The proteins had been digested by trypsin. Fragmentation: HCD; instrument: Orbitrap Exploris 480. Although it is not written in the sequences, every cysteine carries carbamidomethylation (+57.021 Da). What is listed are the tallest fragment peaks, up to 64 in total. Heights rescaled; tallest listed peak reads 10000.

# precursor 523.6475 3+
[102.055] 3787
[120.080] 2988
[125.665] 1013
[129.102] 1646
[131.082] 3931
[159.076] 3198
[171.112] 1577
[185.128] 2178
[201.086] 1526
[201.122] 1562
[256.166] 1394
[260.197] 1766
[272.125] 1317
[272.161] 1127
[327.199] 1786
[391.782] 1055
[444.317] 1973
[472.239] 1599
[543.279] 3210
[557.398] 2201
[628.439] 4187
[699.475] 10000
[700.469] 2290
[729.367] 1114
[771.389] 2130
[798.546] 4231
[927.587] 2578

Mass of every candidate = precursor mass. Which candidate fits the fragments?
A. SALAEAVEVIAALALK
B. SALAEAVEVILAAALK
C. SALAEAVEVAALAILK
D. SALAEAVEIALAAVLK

Option C: SALAEAVEVAALAILK. Matched b and y ion counts: 10 for A, 9 for B, 12 for C and 8 for D.

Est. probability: 99%
Peak assignments: 102.06 immonium E, 129.10 y1-H2O, 131.08 a2, 159.08 b2, 171.11 int AV, 185.13 int AL, 201.09 int AE, 256.17 int ALA, 260.20 y2, 272.13 int AEA, 272.16 b3, 444.32 y4, 472.24 b5, 543.28 b6, 557.40 y5, 628.44 y6, 699.48 y7, 771.39 b8, 798.55 y8, 927.59 y9